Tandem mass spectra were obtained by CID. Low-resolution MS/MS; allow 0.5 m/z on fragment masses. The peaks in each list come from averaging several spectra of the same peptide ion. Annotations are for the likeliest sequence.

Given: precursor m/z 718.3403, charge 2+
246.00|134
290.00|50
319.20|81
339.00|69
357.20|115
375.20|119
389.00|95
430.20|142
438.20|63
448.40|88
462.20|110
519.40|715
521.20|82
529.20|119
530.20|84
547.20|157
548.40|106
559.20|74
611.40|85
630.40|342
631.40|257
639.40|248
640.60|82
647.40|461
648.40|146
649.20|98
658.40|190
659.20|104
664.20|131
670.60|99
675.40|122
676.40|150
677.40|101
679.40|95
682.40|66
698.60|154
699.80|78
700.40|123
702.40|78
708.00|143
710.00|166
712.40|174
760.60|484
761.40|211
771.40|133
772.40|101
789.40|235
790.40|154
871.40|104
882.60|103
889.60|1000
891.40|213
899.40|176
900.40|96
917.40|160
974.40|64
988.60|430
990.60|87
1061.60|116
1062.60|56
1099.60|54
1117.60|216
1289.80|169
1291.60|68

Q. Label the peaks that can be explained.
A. 246.00 is y2 +VK, 375.20 is y3 +E, 462.20 is y4 +S, 519.40 is y5 +G, 647.40 is y6 +Q, 760.60 is y7 +I, 889.60 is y8 +E, 988.60 is y9 +V, 1117.60 is y10 +E, 559.20 is y10²⁺, 639.40 is y11²⁺ +C(cam), 319.20 is b3 +TGC(cam), 448.40 is b4 +E, 547.20 is b5 +V, 676.40 is b6 +E, 789.40 is b7 +I, 917.40 is b8 +Q, 974.40 is b9 +G, 1061.60 is b10 +S, 1289.80 is b12 +EV, 357.20 is y3-H2O, 1099.60 is y10-H2O, 430.20 is b4-H2O, 529.20 is b5-H2O, 658.40 is b6-H2O, 771.40 is b7-H2O, 899.40 is b8-H2O, 630.40 is y6-NH3 or y11-H2O²⁺, 648.40 is y6+i, 761.40 is y7+i, 790.40 is b7+i, 1062.60 is b10+i

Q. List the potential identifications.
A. TGC(cam)EVEIQGSEVK
Confidence in the match: 99%

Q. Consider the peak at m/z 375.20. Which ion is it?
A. The peak at m/z 375.20 is assigned to y3, which represents the last 3 residues (EVK), charge 1+.

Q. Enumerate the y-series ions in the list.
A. y2, y3, y4, y5, y6, y7, y8, y9, y10 and y11.

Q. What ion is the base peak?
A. That's y8 at m/z 889.60, in other words the last 8 residues (EIQGSEVK), charge 1+.